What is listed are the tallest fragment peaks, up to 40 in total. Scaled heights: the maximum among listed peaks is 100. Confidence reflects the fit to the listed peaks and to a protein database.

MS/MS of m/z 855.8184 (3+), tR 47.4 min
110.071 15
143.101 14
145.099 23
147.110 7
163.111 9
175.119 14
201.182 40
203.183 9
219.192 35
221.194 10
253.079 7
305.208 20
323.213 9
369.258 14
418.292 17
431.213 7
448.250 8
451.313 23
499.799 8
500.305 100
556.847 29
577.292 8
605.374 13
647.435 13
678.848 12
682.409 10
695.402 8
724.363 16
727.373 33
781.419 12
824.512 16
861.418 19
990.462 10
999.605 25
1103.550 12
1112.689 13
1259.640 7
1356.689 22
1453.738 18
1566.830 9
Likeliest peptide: [iTRAQ8plex]-K[iTRAQ8plex]FDLPPGVLEHFETATR
Est. probability: 0.99
Modified residues: an iTRAQ 8-plex tag on the N-terminus and an iTRAQ 8-plex tag on K1; Elemental formula: C104[13C]14H185N29[15N]2O32; Theoretical neutral mass: 2564.4212 Da; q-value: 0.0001; Neutral mass: 2564.433 Da; Peptide ends: one end was not made by the enzyme
Annotation:
mz,ion
110.071,imm H
175.119,y1+
369.258,b1++
431.213,y7++
448.250,y4+
500.305,b3++
556.847,b4++
577.292,y5+
605.374,b5++
678.848,y12++
682.409,b7++
724.363,y6+
727.373,y13++
861.418,y7+
990.462,y8+
999.605,b3+
1103.550,y9+
1112.689,b4+
1259.640,y11+
1356.689,y12+
1453.738,y13+
1566.830,y14+

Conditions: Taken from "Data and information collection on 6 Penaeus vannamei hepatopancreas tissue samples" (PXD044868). The sample was sourced from Penaeus vannamei. Cleaved with trypsin. Spectrometer: Q Exactive HF.